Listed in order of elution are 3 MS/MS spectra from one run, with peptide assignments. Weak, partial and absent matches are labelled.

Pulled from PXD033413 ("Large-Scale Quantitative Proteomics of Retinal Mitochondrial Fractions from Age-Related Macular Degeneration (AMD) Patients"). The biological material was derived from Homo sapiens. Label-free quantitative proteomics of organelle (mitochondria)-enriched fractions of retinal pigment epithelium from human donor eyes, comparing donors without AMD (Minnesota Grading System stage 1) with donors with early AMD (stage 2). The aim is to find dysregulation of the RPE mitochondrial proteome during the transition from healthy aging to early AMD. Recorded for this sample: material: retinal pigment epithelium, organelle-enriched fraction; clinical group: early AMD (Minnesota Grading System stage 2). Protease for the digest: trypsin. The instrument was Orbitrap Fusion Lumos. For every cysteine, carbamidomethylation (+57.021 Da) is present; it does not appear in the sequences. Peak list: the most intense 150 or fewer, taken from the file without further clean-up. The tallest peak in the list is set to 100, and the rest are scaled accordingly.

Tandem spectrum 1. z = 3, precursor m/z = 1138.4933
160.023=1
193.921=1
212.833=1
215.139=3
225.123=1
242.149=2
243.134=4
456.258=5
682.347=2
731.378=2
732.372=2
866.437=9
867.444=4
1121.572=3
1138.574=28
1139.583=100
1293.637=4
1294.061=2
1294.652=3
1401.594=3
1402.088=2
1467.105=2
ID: ELLQESQEEEEEEEEEMPSKDPSPEPPSR
Estimated confidence: about even
Annotation:
a(2) 215.139
b(2)-H2O 225.123
int. LQ 242.149
b(2) 243.134
y(4) 456.258
y(6) 682.347
y(8) 866.437
y(8) 13C 867.444
y(12) 1293.637

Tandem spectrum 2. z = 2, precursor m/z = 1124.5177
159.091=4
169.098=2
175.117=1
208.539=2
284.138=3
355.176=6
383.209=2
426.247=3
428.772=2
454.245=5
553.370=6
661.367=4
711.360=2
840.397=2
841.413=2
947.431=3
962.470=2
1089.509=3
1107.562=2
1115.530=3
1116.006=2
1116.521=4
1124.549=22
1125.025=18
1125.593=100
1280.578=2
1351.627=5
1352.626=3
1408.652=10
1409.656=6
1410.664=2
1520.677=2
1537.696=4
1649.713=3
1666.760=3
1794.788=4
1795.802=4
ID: APWVEQEGPEYWDRETQK
Estimated confidence: highly likely
Modifications: none | Mass error: -1.1 ppm | Share of listed intensity explained: 31% | Bond coverage: 8 of 17 | Stretches of unproven order: A1-P2, E5-Q6, P9-Y11, W12-D13, R14-K18
Annotation:
W immonium 159.091
b(2) 169.098
int. PW 284.138
b(3) 355.176
int. PWV 383.209
a(4) 426.247
b(4) 454.245
y(5) 661.367
b(7) 840.397
y(15)^2 947.431
y(7) 962.470
parent-NH3^2 1116.006
y(10) 1351.627
y(10) 13C 1352.626
y(11) 1408.652
y(11) 13C 1409.656
y(11) 13C2 1410.664
y(12)-NH3 1520.677
y(12) 1537.696
y(14) 1794.788
y(14) 13C 1795.802

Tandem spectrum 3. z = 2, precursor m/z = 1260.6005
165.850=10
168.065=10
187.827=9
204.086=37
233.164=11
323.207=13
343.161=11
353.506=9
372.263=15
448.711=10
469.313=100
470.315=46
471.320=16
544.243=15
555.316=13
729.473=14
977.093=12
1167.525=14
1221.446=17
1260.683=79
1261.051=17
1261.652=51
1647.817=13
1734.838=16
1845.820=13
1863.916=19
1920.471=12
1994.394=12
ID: QFPFHEMFVSRGGHGQQDLFR
Estimated confidence: about even
Annotation:
y(15) 1734.838
y(16) 1863.916